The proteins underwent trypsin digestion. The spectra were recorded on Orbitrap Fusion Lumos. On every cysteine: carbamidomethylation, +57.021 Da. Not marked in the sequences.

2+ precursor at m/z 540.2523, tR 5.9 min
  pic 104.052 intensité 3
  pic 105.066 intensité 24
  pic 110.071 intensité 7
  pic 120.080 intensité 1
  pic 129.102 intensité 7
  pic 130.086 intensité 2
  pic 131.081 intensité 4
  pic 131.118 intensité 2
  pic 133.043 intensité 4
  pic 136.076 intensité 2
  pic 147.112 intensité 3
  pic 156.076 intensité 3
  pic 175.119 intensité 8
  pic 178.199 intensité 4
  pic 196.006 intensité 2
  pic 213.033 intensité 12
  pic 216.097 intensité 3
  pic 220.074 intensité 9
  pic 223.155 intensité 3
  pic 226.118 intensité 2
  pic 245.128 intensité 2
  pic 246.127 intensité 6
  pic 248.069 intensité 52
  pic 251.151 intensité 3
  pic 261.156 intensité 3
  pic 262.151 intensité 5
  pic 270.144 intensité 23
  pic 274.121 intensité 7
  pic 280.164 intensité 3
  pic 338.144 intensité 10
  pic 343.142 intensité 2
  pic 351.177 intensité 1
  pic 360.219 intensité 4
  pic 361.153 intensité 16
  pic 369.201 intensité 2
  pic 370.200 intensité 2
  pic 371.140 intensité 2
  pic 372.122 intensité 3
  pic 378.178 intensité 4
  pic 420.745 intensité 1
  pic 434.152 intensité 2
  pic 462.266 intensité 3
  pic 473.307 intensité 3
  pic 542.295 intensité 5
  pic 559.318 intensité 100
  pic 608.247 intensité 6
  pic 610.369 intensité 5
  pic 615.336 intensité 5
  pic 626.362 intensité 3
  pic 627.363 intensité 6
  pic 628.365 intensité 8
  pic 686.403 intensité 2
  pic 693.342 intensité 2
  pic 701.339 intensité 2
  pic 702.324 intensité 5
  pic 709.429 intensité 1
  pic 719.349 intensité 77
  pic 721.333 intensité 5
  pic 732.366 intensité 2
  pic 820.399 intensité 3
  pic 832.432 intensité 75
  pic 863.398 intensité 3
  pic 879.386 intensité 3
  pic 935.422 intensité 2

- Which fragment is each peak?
  m/z 175.119: y1
m/z 262.151: y2
m/z 462.266: y4
m/z 559.318: y5
m/z 280.164: y5++
m/z 719.349: y6
m/z 832.432: y7
m/z 248.069: b2
m/z 361.153: b3
m/z 542.295: y5-NH3
m/z 701.339: y6-H2O
m/z 702.324: y6-NH3
m/z 351.177: y6-H2O++
m/z 343.142: b3-H2O
m/z 220.074: a2
m/z 246.127: int CL-CO
m/z 274.121: int CL
m/z 434.152: int CLC
m/z 133.043: imm C(cam)

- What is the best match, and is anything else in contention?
  SCLCPTVSR, very high

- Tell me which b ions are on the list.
  b2 and b3.

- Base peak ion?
  m/z 559.318: y5, the last 5 residues (PTVSR), charge 1+.

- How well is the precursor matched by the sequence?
  From the calculated m/z, 540.2523, an error of +0.1 ppm follows.